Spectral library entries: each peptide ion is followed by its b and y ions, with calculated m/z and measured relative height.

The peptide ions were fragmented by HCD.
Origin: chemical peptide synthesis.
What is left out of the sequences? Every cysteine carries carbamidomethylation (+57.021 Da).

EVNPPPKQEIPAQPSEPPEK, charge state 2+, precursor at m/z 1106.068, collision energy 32
1) 229.118  0.03 [b2]
2) 343.161  0.08 [b3]
3) 373.208  0.09 [y3]
4) 470.261  1.00 [y4]
5) 537.267  0.02 [b5]
6) 599.304  0.04 [y5]
7) 783.388  0.27 [y7]
8) 837.938  0.03 [y15(2+)]
9) 886.465  0.16 [y16(2+)]
10) 934.991  0.55 [y17(2+)]
11) 992.013  0.04 [y18(2+)]
12) 1019.516  0.03 [b9]
13) 1079.537  0.19 [y10]
14) 1132.600  0.08 [b10]
15) 1192.621  0.02 [y11]
16) 1428.748  0.03 [b13]
17) 1674.870  0.05 [y15]
18) 1741.875  0.08 [b16]
19) 1771.922  0.05 [y16]

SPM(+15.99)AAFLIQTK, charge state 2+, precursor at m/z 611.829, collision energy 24
1) 147.113  0.19 [y1]
2) 185.092  0.19 [b2]
3) 248.160  0.22 [y2]
4) 332.127  0.11 [b3]
5) 376.219  0.30 [y3]
6) 403.165  0.37 [b4]
7) 474.202  0.37 [b5]
8) 489.303  0.30 [y4]
9) 519.786  0.44 [y9(2+)]
10) 568.313  1.00 [y10(2+)]
11) 602.387  0.22 [y5]
12) 621.270  0.15 [b6]
13) 734.354  0.19 [b7]
14) 749.456  0.67 [y6]
15) 820.493  0.56 [y7]
16) 847.438  0.11 [b8]
17) 891.530  0.56 [y8]
18) 975.497  0.04 [b9]
19) 1038.565  0.30 [y9]

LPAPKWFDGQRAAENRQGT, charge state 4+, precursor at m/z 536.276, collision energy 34
1) 120.066  0.04 [y1]
2) 211.144  0.08 [b2]
3) 282.181  0.01 [b3]
4) 461.247  0.01 [y4]
5) 501.757  0.01 [y9(2+)]
6) 565.787  0.02 [y10(2+)]
7) 575.290  0.09 [y5]
8) 588.624  0.23 [y15(3+)]
9) 594.297  0.77 [y11(2+)]
10) 620.975  0.95 [y16(3+)]
11) 644.654  0.33 [y17(3+)]
12) 651.811  0.38 [y12(2+)]
13) 677.005  0.23 [y18(3+)]
14) 704.332  0.02 [y6]
15) 725.345  0.52 [y13(2+)]
16) 775.369  0.02 [y7]
17) 818.385  1.00 [y14(2+)]
18) 846.406  0.03 [y8]
19) 882.432  0.20 [y15(2+)]
20) 930.959  0.28 [y16(2+)]
21) 966.477  0.04 [y17(2+)]

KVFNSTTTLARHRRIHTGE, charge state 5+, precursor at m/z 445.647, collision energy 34
1) 148.060  0.15 [y1]
2) 205.082  0.04 [y2]
3) 228.171  0.05 [b2]
4) 306.130  0.02 [y3]
5) 375.239  0.10 [b3]
6) 443.188  0.01 [y4]
7) 449.257  0.05 [y11(3+)]
8) 482.939  0.30 [y12(3+)]
9) 489.282  0.05 [b4]
10) 503.270  0.08 [y8(2+)]
11) 504.951  0.08 [b13(3+)]
12) 516.622  1.00 [y13(3+)]
13) 532.293  0.02 [b10(2+)]
14) 550.305  0.31 [y14(3+)]
15) 576.314  0.02 [b5]
16) 579.315  0.15 [y15(3+)]
17) 581.321  0.02 [y9(2+)]
18) 617.330  0.03 [y16(3+)]
19) 673.382  0.02 [y11(2+)]
20) 723.905  0.03 [y12(2+)]
21) 774.429  0.02 [y13(2+)]

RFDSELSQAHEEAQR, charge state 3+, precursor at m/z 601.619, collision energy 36
1) 175.119  0.34 [y1]
2) 303.178  0.07 [y2]
3) 374.215  0.25 [y3]
4) 374.685  0.08 [b6(2+)]
5) 385.183  0.60 [y6(2+)]
6) 419.204  0.23 [b3]
7) 420.702  0.07 [y7(2+)]
8) 503.257  0.41 [y4]
9) 506.236  0.11 [b4]
10) 586.278  0.15 [b10(2+)]
11) 632.300  1.00 [y5]
12) 635.278  0.92 [b5]
13) 650.799  0.11 [b11(2+)]
14) 715.321  0.10 [b12(2+)]
15) 748.362  0.32 [b6]
16) 750.839  0.09 [b13(2+)]
17) 769.359  0.80 [y6]
18) 835.394  0.29 [b7]
19) 840.396  0.46 [y7]
20) 963.453  0.23 [b8]
21) 968.454  0.11 [y8]
22) 1034.490  0.39 [b9]
23) 1055.486  0.08 [y9]

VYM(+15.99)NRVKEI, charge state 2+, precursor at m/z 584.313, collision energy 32
1) 132.102  0.12 [y1]
2) 261.145  0.11 [y2]
3) 263.139  0.41 [b2]
4) 389.239  0.29 [y3]
5) 453.247  0.21 [y7(2+)]
6) 454.245  0.16 [b7(2+)]
7) 518.766  0.96 [b8(2+)]
8) 534.779  0.76 [y8(2+)]
9) 644.409  0.06 [y5]
10) 680.318  0.37 [b5]
11) 758.452  0.52 [y6]
12) 779.387  0.41 [b6]
13) 905.487  1.00 [y7]
14) 907.482  0.57 [b7]
15) 1068.551  0.31 [y8]

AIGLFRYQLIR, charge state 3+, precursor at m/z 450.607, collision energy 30
1) 175.119  0.05 [y1]
2) 185.128  0.05 [b2]
3) 242.150  0.01 [b3]
4) 498.293  0.07 [y7(2+)]
5) 554.835  0.04 [y8(2+)]
6) 583.346  1.00 [y9(2+)]
7) 639.888  0.04 [y10(2+)]
8) 692.409  0.03 [y5]

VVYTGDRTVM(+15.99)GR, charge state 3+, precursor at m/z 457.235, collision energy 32
1) 175.119  0.08 [y1]
2) 199.144  0.20 [b2]
3) 232.140  0.03 [y2]
4) 368.200  0.08 [y6(2+)]
5) 454.224  0.10 [y8(2+)]
6) 504.748  0.27 [y9(2+)]
7) 579.292  0.03 [y5]
8) 586.280  1.00 [y10(2+)]
9) 635.814  0.20 [y11(2+)]

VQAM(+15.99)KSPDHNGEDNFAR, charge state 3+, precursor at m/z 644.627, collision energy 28
1) 175.119  0.05 [y1]
2) 228.134  0.42 [b2]
3) 299.171  0.11 [b3]
4) 446.207  0.04 [b4]
5) 505.740  0.07 [b9(2+)]
6) 507.267  0.09 [y4]
7) 530.234  0.23 [y9(2+)]
8) 562.761  0.12 [b10(2+)]
9) 591.272  0.02 [b11(2+)]
10) 622.294  0.07 [y5]
11) 636.274  0.23 [y11(2+)]
12) 661.334  0.04 [b6]
13) 679.790  0.23 [y12(2+)]
14) 713.307  0.04 [b13(2+)]
15) 743.837  0.12 [y13(2+)]
16) 751.337  0.05 [y6]
17) 808.358  0.23 [y7]
18) 817.355  0.23 [y14(2+)]
19) 843.862  0.07 [b15(2+)]
20) 852.873  1.00 [y15(2+)]
21) 873.413  0.07 [b8]
22) 922.401  0.19 [y8]
23) 1059.460  0.05 [y9]
24) 1271.540  0.07 [y11]

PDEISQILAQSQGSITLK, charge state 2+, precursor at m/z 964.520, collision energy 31
1) 147.113  0.14 [y1]
2) 213.087  0.31 [b2]
3) 260.197  0.05 [y2]
4) 342.130  1.00 [b3]
5) 361.245  0.17 [y3]
6) 455.214  0.46 [b4]
7) 474.329  0.07 [y4]
8) 542.246  0.15 [b5]
9) 561.361  0.04 [y5]
10) 618.382  0.17 [y6]
11) 670.304  0.31 [b6]
12) 746.441  0.10 [y7]
13) 783.388  0.29 [b7]
14) 833.473  0.35 [y8]
15) 961.531  0.21 [y9]
16) 967.509  0.06 [b9]
17) 1032.568  0.65 [y10]
18) 1145.652  0.76 [y11]
19) 1258.737  0.30 [y12]
20) 1386.795  0.16 [y13]
21) 1473.827  0.38 [y14]
22) 1586.911  0.05 [y15]